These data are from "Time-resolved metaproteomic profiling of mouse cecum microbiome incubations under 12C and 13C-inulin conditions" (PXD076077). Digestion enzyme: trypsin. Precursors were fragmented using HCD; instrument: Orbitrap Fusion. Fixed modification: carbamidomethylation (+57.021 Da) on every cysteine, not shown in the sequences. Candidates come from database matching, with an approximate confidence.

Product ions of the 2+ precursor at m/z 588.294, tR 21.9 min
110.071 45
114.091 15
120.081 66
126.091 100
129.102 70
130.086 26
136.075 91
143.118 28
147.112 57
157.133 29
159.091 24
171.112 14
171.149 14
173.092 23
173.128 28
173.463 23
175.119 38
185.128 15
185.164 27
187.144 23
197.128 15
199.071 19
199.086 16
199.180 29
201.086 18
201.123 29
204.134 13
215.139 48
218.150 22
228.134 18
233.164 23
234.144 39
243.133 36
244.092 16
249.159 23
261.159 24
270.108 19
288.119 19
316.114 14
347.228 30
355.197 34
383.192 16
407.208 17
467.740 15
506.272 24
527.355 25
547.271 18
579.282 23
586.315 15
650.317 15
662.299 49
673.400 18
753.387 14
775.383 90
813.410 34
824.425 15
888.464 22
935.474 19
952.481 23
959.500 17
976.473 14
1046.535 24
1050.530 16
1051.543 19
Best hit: ESAILDAEAEK 98%
Modified residues: none; Elemental formula: C49H82N12O21; Bond coverage: 7 of 10; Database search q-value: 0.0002; Order taken from the database: A7-E10
Explained peaks: 147.112 y1 | 547.271 y5 | 662.299 y6 | 775.383 y7 | 888.464 y8 | 959.500 y9 | 1046.535 y10 | 288.119 b3 | 129.102 y1-H2O | 130.086 y1-NH3 | 199.071 b2-H2O | 270.108 b3-H2O | 383.192 b4-H2O | 579.282 p-H2O++ | 316.114 int. DAE